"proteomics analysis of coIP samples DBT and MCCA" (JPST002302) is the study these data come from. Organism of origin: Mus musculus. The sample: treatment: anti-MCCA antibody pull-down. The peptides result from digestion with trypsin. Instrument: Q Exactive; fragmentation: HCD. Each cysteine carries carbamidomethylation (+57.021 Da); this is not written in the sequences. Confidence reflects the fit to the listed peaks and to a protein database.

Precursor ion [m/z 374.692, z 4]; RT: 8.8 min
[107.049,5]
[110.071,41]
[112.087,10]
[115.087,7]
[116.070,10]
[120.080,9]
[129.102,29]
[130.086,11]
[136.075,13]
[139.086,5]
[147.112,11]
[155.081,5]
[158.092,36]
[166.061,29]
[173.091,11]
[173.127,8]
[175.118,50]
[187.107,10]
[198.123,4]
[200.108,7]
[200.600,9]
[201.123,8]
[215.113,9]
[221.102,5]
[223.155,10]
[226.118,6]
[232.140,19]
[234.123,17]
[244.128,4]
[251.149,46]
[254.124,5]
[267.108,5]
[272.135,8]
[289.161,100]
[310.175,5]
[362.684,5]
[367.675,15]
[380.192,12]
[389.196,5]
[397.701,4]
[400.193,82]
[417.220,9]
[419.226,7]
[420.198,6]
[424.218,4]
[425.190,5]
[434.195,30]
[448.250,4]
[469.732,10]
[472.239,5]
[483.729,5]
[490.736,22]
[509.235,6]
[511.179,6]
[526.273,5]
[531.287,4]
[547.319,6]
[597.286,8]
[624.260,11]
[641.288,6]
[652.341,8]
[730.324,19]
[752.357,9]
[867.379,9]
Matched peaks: 110.07 [imm(H)] | 112.09 [imm(R-NH3)] | 158.09 [y1-NH3] | 175.12 [y1] | 200.60 [y4-NH3++] | 215.11 [y2-NH3] | 223.16 [a2] | 232.14 [y2] | 244.13 [int. DK] | 251.15 [b2] | 267.11 [int. HE] | 272.14 [y3-NH3] | 289.16 [y3] | 367.68 [b6-H2O++] | 380.19 [b3] | 400.19 [y4-NH3] | 417.22 [y4] | 424.22 [b7-H2O++] | 472.24 [int. DKID] | 490.74 [b8++] | 509.24 [b4] | 511.18 [int. HEED] | 624.26 [b5] | 752.36 [b6]
Leading candidate: IHEEDKIDVQGGR
Conf.: 0.99
Chemical formula: C62H102N20O23
Monoisotopic mass: 1494.7427 Da
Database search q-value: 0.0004
Organism: Mus musculus
Order taken from the database: I1-H2, I7-D8